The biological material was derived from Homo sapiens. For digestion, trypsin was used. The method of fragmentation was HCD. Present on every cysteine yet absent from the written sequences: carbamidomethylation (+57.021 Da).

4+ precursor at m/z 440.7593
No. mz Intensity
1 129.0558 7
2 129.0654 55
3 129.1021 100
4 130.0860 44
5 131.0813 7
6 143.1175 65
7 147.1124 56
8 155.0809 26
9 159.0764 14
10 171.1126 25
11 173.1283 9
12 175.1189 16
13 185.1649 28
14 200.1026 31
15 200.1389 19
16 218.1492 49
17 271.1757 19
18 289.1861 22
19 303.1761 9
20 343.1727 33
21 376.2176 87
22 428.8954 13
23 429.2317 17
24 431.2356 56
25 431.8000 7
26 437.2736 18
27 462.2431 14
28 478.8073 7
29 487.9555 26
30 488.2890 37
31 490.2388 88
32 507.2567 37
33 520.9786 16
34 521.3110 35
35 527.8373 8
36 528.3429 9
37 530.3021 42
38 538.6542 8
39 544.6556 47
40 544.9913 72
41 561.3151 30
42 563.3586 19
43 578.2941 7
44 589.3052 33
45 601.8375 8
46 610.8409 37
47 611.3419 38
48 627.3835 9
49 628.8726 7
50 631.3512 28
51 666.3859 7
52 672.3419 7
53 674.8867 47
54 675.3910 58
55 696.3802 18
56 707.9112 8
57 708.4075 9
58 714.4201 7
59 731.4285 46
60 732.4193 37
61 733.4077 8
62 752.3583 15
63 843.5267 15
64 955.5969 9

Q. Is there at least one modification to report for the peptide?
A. No modifications to list.

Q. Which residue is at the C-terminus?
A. That is lysine (K).

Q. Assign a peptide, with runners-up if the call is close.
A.
1) GAAVIKARKLSSAMSAAK | firm

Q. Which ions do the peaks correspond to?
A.
* 129.1021 = y1-H2O
* 376.2176 = y4
* 544.9913 = y16^3+ isotope
* 143.1175 = int AV-CO
* 675.3910 = y13^2+ isotope
* 147.1124 = y1
* 129.0654 = b2
* 218.1492 = y2
* 674.8867 = y13^2+
* 544.6556 = y16^3+
* 731.4285 = y14^2+
* 130.0860 = y1-NH3
* 611.3419 = y12^2+ isotope
* 488.2890 = y14^3+ isotope
* 610.8409 = y12^2+
* 507.2567 = y5
* 200.1026 = b3
* 487.9555 = y14^3+
* 171.1126 = int AV
* 289.1861 = y3
* 271.1757 = y3-H2O
* 200.1389 = y2-H2O
* 520.9786 = y15^3+
* 752.3583 = y8
* 159.0764 = int SA
* 627.3835 = b13^2+
* 601.8375 = y12-H2O^2+
* 131.0813 = int SA-CO
* 578.2941 = y6